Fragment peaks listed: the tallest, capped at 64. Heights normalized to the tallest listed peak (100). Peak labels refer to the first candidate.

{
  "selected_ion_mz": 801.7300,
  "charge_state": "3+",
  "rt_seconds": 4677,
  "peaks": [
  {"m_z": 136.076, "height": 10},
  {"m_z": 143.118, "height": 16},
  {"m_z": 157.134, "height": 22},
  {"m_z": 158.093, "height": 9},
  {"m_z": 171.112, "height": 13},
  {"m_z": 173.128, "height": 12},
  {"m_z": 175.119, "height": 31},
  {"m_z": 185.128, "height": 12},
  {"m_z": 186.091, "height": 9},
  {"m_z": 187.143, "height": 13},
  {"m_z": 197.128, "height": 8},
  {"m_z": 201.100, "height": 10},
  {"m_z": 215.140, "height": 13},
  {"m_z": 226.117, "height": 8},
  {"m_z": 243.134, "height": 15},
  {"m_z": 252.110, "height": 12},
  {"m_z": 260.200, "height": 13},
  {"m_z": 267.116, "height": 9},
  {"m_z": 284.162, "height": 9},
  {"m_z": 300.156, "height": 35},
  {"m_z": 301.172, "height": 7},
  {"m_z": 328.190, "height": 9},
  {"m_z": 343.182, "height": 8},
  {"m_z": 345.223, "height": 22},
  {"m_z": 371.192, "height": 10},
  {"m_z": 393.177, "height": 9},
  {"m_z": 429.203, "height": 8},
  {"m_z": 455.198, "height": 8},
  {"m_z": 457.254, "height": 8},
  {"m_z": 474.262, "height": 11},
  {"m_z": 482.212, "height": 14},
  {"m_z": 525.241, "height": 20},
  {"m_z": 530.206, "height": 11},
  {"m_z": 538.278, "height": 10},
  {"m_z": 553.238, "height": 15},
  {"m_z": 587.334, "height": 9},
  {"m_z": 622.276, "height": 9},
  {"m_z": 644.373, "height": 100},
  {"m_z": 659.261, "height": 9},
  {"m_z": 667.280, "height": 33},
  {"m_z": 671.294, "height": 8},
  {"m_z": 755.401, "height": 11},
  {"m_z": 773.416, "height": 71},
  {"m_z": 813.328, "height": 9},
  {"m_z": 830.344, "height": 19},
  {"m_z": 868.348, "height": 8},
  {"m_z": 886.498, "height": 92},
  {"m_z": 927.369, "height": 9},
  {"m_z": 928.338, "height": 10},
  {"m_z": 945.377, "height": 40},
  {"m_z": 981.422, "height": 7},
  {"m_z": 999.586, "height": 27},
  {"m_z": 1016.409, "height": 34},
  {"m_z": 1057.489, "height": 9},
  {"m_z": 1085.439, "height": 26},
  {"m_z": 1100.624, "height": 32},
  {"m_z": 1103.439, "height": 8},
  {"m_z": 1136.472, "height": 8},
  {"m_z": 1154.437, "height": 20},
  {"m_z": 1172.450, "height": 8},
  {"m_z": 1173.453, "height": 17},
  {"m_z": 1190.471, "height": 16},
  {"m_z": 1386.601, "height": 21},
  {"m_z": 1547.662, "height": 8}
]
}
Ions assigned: y1 at 175.119, y3 at 345.223, y4 at 474.262, y6 at 644.373, y7 at 773.416, y8 at 886.498, y9 at 999.586, y10 at 1100.624, b5 at 553.238, b6 at 667.280, b7 at 830.344, b8 at 945.377, b9 at 1016.409, b10 at 1103.439, b11 at 1190.471, y7-H2O at 755.401, b8-H2O at 927.369, b8-NH3 at 928.338, b10-H2O at 1085.439, b11-H2O at 1172.450, b11-NH3 at 1173.453, b13-H2O at 1386.601, a2 at 158.093, a5 at 525.241, internal GL-CO at 143.118, internal GL at 171.112, internal IT-CO at 187.143, internal IT-H2O at 197.128, internal IT at 215.140, internal LE at 243.134, internal HN at 252.110, internal LEG at 300.156, internal GLEA at 371.192, immonium Y at 136.076
Best match: ANTEHNYDASSITILEGLEAVR
Probability: 0.99
Elemental formula: C102H163N29O38 | Calculated monoisotopic mass: 2402.1714 Da | Precursor mass error: -1.3 ppm | Explained intensity: 73% | Cleavages seen: 15 of 21 | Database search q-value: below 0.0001 | Protein: DNA gyrase subunit B (gyrB, Q8NUD3) | Taxon: Corynebacterium glutamicum | Measured neutral mass: 2402.168 Da

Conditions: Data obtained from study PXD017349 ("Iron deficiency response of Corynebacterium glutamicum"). Taxonomy: Corynebacterium glutamicum ATCC 13032. Conditions of this sample: strain: ATCC 13032; genotype: wild type; material: cells; medium: glucose minimal medium; time: late exponential phase; treatment: regular iron; dose: 36 µM iron. The peptides result from digestion with trypsin. MS used: TripleTOF 6600.